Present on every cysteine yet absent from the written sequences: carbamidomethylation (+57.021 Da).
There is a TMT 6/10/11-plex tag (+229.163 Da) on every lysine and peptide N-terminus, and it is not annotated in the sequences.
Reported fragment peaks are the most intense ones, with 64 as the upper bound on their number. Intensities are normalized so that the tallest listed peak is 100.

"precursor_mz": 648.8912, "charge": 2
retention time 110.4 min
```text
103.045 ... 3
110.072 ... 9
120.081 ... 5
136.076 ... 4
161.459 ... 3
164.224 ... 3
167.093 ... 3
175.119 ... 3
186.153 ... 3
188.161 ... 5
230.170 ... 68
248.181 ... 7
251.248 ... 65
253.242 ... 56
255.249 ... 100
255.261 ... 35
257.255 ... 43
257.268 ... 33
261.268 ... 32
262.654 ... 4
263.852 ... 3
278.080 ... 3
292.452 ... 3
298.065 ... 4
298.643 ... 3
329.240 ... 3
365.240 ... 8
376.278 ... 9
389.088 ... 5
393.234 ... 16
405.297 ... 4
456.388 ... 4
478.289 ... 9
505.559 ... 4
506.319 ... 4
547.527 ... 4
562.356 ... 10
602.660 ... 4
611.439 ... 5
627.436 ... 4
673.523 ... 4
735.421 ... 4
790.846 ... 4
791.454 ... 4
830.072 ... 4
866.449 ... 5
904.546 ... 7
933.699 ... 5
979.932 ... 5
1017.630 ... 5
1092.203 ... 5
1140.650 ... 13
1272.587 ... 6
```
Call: YITGAWK [probable]
Mods: only the fixed ones; Precursor mass error: +2.7 ppm; Backbone bonds with an ion: 4 of 6; Residues the ladder does not order: T3-A5
Matched peaks: immonium Y (136.076), whole tag (230.170), a1 (365.240), y1 (376.278), b1 (393.234), b2 (506.319), y2 (562.356), b5 (735.421), y6 (904.546)

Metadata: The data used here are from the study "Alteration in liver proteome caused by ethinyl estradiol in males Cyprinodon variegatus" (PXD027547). The sample was taken from Cyprinodon variegatus. Sample conditions: run type: fraction series; material: liver; sex: male; TMT mix: 5 ethinyl estradiol 100 ng/L pools and 5 solvent control (DMSO) pools; time: 7 days exposure. The proteins underwent trypsin digestion. Which instrument? LTQ Orbitrap Elite.